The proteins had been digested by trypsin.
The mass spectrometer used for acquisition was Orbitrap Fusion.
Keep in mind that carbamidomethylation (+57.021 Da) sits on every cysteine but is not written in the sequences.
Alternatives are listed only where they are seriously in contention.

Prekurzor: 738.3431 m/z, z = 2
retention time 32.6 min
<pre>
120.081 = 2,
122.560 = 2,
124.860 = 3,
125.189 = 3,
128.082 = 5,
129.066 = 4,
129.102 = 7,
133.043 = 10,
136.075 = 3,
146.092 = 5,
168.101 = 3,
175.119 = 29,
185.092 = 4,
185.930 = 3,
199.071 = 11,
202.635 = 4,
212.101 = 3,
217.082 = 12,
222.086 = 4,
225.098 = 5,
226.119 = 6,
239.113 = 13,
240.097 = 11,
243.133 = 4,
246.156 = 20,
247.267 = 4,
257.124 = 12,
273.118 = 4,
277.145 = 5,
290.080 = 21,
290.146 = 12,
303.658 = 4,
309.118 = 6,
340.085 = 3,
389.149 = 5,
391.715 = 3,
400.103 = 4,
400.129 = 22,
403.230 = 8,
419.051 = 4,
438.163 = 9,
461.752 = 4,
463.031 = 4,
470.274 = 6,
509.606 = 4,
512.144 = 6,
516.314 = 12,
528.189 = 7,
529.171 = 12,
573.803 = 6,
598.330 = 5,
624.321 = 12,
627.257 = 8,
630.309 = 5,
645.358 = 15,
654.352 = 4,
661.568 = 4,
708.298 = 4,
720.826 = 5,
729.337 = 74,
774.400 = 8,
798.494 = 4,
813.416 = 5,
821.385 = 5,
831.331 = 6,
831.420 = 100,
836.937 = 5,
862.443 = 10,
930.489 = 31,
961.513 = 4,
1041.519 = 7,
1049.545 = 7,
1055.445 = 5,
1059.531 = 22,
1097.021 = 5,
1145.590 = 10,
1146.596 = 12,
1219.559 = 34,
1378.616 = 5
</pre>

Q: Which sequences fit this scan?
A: QQCEVGEELIDR (0.99)

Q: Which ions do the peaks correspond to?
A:
* 133.04 = imm C(cam)
* 175.12 = y1
* 239.11 = b2-18
* 240.10 = b2-17
* 243.13 = int(EL)
* 257.12 = b2
* 273.12 = y2-17
* 290.08 = int(CE)
* 290.15 = y2
* 389.15 = int(CEV)
* 400.13 = b3-17
* 403.23 = y3
* 516.31 = y4
* 528.19 = b4-18
* 529.17 = b4-17
* 627.26 = b5-18
* 645.36 = y5
* 729.34 = precursor-18^2
* 774.40 = y6
* 813.42 = y7-18
* 831.33 = b7
* 831.42 = y7
* 930.49 = y8
* 1041.52 = y9-18
* 1055.45 = b9-18
* 1059.53 = y9
* 1219.56 = y10

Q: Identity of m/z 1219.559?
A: Peak m/z 1219.559 -> y10: the last 10 residues (CEVGEELIDR), charge 1+.